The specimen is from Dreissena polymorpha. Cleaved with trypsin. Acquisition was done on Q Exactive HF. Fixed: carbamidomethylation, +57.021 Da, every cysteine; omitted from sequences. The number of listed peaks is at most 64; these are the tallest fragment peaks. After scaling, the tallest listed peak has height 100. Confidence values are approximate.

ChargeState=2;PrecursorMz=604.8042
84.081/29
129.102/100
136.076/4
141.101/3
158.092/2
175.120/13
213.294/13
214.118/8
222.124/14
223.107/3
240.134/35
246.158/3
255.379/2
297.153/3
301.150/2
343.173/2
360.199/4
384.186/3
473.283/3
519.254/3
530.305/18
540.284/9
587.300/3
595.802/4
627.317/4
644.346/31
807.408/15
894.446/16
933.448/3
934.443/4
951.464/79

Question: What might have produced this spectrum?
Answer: EKGSYNGLNAR - 0.99

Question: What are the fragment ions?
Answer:
y1 +R	175.120
y2 +A	246.158
y3 +N	360.199
y4 +L	473.283
y5 +G	530.305
y6 +N	644.346
y7 +Y	807.408
y8 +S	894.446
y9 +G	951.464
y10 2+ +K	540.284
y1-NH3	158.092
y3-NH3	343.173
y6-NH3	627.317
y9-H2O	933.448
y9-NH3	934.443
b2-H2O	240.134
b3-H2O	297.153
b4-H2O	384.186
precursor-H2O 2+	595.802
immonium K-NH3	84.081
immonium Y	136.076

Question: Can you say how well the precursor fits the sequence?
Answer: Calculation gives m/z 604.8046, hence an error of -0.6 ppm.

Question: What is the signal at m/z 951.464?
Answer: The annotation at m/z 951.464 is y9, which stands for the last 9 residues (GSYNGLNAR), charge 1+.

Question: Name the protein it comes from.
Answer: Jacalin-type lectin domain-containing protein (DPMN_031971, A0A9D4RJL3), residues 340 to 350; number of other genes with the same peptide: 2.